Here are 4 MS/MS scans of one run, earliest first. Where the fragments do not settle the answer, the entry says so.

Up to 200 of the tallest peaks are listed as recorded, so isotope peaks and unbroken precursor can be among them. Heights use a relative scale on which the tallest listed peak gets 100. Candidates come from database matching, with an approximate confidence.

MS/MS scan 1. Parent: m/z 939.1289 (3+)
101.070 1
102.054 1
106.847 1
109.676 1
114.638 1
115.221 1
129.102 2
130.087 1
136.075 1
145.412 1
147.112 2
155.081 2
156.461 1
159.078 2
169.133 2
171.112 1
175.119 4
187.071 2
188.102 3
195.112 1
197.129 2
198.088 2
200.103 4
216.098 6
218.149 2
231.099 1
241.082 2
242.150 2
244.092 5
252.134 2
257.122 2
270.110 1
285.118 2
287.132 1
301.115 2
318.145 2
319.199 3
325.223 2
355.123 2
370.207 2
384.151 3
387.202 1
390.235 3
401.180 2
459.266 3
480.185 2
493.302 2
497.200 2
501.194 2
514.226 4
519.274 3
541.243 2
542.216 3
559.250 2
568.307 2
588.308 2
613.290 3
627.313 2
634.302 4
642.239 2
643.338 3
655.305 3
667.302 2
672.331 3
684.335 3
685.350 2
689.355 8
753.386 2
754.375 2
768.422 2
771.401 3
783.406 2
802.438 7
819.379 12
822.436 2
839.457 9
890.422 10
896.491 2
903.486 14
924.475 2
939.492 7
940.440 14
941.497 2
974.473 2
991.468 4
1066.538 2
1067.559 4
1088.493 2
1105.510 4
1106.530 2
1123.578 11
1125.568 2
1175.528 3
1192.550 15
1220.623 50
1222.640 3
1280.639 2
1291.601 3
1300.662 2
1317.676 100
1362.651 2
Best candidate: EEGGEGTPVKQDLSAPPGYTLTENVAR
Match probability: 90%
Peak assignments: 101.070 immonium Q, 102.054 a(1), 136.075 immonium Y, 155.081 internal-PG, 159.078 internal-GT, 169.133 internal-PV-CO, 171.112 internal-VA, 175.119 y(1), 187.071 internal-EG, 195.112 internal-PP, 197.129 internal-PV, 216.098 internal-QD-CO, 231.099 a(2), 241.082 b(2)-H2O, 244.092 internal-QD, 252.134 internal-PPG, 301.115 internal-GGEG, 318.145 internal-PGY, 325.223 internal-PVK, 355.123 b(4)-H2O, 459.266 y(4), 568.307 internal-PVKQD, 588.308 y(5), 642.239 b(7)-H2O, 672.331 y(6)-NH3, 689.355 y(6), 802.438 y(7), 903.486 y(8), 1123.578 y(10), 1220.623 y(11), 1317.676 y(12)

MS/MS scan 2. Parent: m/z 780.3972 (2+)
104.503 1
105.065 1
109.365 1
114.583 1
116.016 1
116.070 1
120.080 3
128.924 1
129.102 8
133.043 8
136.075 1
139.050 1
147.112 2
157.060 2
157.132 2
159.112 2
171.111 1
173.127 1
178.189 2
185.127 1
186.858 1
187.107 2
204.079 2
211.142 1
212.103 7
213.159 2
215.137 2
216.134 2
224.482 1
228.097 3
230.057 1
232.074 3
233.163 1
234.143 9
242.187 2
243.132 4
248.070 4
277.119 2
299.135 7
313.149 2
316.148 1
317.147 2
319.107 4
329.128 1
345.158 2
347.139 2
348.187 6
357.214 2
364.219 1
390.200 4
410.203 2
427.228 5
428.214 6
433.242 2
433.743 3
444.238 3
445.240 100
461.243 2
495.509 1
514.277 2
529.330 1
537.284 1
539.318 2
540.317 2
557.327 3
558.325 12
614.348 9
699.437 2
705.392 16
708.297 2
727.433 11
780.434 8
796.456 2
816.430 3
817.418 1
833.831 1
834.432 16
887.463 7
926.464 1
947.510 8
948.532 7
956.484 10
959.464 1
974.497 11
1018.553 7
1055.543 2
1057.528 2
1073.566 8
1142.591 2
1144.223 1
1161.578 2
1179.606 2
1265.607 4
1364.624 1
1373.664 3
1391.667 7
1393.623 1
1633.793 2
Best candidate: unknown

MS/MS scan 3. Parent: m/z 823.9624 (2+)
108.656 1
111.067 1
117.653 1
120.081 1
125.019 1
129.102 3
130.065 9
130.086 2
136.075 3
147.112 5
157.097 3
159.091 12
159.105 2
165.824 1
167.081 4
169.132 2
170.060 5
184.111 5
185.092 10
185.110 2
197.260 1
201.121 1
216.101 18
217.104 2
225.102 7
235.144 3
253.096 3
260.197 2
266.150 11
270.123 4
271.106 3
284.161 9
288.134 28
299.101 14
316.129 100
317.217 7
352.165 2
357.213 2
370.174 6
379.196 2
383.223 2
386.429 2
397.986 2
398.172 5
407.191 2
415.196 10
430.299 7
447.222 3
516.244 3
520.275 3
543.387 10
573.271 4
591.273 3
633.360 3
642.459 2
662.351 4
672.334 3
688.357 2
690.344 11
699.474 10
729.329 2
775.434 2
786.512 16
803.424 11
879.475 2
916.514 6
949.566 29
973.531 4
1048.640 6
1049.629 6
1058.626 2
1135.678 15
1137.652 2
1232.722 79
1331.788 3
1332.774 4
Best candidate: WEVPSVYSGVILGIK
Match probability: 99%
Peak assignments: 129.102 y(1)-H2O, 130.086 y(1)-NH3, 136.075 immonium Y, 147.112 y(1), 157.097 internal-GV, 159.091 immonium W, 167.081 internal-PS-H2O, 185.092 internal-PS, 260.197 y(2), 266.150 internal-VPS-H2O, 284.161 internal-VPS, 288.134 a(2), 316.129 b(2), 317.217 y(3), 357.213 internal-SGVI, 407.191 internal-VYSG, 415.196 b(3), 430.299 y(4), 447.222 internal-PSVY, 543.387 y(5), 591.273 internal-PSVYSG, 642.459 y(6), 699.474 y(7), 786.512 y(8), 949.566 y(9), 1048.640 y(10), 1135.678 y(11), 1232.722 y(12), 1331.788 y(13)

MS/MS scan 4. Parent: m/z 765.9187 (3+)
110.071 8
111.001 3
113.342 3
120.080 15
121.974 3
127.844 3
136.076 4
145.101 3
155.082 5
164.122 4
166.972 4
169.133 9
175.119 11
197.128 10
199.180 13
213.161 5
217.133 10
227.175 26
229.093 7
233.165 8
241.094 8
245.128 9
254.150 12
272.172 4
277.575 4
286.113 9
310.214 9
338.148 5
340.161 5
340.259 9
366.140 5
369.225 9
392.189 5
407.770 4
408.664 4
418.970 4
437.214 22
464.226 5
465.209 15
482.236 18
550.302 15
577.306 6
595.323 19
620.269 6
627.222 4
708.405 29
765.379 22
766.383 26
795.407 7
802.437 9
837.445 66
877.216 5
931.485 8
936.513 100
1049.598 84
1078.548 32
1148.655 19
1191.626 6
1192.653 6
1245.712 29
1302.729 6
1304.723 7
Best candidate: not identified

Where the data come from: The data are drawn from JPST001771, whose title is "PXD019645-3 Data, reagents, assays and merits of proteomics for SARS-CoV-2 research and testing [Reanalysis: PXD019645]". Sample conditions: material: cells. Peptides were generated by digestion with trypsin. The instrument used was Orbitrap Fusion Lumos.